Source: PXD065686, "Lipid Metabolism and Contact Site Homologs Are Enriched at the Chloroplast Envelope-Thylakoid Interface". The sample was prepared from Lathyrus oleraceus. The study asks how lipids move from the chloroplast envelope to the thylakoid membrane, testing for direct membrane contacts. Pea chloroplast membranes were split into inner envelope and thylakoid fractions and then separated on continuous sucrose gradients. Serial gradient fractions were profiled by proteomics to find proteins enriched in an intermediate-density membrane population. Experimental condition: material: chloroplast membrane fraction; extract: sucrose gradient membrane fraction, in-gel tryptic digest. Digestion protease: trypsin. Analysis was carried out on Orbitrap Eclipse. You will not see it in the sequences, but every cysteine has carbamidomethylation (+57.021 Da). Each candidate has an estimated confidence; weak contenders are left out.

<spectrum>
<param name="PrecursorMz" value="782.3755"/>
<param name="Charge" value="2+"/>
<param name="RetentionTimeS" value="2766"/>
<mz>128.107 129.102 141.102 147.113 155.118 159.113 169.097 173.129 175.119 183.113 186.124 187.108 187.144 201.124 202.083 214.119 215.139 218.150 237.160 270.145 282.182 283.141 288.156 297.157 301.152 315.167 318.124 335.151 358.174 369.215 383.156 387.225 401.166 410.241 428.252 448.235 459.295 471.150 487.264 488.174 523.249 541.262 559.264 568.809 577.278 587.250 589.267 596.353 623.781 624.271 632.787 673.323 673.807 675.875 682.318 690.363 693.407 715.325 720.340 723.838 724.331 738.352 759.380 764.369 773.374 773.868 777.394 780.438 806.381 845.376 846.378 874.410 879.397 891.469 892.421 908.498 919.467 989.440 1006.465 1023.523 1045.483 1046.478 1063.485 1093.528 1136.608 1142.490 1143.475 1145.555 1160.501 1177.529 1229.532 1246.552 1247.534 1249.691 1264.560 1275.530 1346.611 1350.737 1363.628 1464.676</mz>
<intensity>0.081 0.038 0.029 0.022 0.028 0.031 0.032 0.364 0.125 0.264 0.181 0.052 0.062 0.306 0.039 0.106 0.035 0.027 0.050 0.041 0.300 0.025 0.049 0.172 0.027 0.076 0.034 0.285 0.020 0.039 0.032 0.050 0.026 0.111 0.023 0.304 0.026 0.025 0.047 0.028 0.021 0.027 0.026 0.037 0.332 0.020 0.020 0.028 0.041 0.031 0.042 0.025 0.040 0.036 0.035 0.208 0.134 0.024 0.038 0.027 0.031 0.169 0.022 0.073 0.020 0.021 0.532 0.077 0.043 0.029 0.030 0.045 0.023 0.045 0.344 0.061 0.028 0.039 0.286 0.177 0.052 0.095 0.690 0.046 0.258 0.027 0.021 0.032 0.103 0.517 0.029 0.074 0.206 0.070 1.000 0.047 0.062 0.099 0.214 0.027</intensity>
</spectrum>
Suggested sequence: VTVSNGNDSLEICR
Confidence: 0.99
Chemical formula: C62H106N20O25S
Precursor error: +0.4 ppm
From protein: NADP-dependent oxidoreductase domain-containing protein (KIW84_057180, A0A9D4X0A7)
Residues: 53-66
Order not fixed by the main ion series: none
Ion assignments: 175.119 is y1; 335.151 is y2; 448.235 is y3; 577.278 is y4; 690.363 is y5; 777.394 is y6; 892.421 is y7; 1006.465 is y8; 1063.485 is y9; 1177.529 is y10; 589.267 is y10^2; 1264.560 is y11; 632.787 is y11^2; 1363.628 is y12; 682.318 is y12^2; 1464.676 is y13; 201.124 is b2; 387.225 is b4; 318.124 is y2-17; 559.264 is y4-18; 759.380 is y6-18; 874.410 is y7-18; 989.440 is y8-17; 1045.483 is y9-18; 1160.501 is y10-17; 1246.552 is y11-18; 1247.534 is y11-17; 623.781 is y11-18^2; 624.271 is y11-17^2; 1346.611 is y12-17; 673.807 is y12-17^2; 723.838 is y13-18^2; 724.331 is y13-17^2; 183.113 is b2-18; 282.182 is b3-18; 369.215 is b4-18; 541.262 is b6-17; 173.129 is a2; 773.374 is parent-18^2; 773.868 is parent-17^2; 159.113 is VS-28 internal; 169.097 is VS-18 internal; 187.108 is VS internal; 202.083 is SN internal; 270.145 is TVS-18 internal; 283.141 is VSN-18 internal; 288.156 is TVS internal; 301.152 is VSN internal; 358.174 is VSNG internal
Likely interfering peptide: NVTILDQSPHQLAK, charge 2, m/z 782.43; its peaks: 147.113 is y1; 214.119 is b2; 218.150 is y2; 315.167 is b3; 428.252 is b4; 459.295 is y4; 596.353 is y5; 693.407 is y6; 780.438 is y7; 908.498 is y8; 1023.523 is y9; 1136.608 is y10; 1249.691 is y11; 1350.737 is y12